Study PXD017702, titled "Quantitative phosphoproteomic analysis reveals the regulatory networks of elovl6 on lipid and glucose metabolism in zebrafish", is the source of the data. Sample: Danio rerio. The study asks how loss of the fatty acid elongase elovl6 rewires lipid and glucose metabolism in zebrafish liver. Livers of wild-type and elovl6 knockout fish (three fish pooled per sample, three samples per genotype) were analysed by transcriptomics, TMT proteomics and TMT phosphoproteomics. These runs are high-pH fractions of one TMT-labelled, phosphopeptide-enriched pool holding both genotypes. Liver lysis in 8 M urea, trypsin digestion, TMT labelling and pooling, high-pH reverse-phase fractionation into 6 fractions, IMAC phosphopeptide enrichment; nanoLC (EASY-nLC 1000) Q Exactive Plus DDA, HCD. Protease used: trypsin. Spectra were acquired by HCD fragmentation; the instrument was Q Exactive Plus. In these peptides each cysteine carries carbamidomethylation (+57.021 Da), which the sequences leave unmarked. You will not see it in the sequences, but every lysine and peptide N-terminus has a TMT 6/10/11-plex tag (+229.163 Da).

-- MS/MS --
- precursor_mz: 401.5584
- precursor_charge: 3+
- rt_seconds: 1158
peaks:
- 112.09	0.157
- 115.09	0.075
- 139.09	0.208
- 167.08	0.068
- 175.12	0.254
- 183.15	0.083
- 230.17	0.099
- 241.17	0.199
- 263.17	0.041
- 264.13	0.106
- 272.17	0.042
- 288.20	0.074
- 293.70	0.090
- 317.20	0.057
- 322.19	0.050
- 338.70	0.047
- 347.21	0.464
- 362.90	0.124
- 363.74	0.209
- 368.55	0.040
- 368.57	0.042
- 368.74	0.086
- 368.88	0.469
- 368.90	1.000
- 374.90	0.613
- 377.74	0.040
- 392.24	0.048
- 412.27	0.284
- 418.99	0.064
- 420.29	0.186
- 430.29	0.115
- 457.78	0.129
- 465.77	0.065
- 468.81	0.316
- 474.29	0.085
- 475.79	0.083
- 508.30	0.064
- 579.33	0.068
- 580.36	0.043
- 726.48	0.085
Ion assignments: immonium R-NH3 112.09 | y1 175.12 | tag ion 230.17 | y4++ 263.17 | y2 272.17 | y6-NH3++ 338.70 | y6++ 347.21 | b5-H3PO4++ 368.74 | parent-H3PO4+++ 368.90 | b2-H3PO4 412.27 | y4-NH3 508.30 | y5-NH3 579.33 | b4-H3PO4 580.36
Sequence: LS[+79.9663]PARPPR - confident
Monoisotopic mass: 1201.6535 Da | Bonds covered: 4 of 7 | Observed mass: 1201.653 Da | Order taken from the database: L1-S2, P3-A4, R5-P6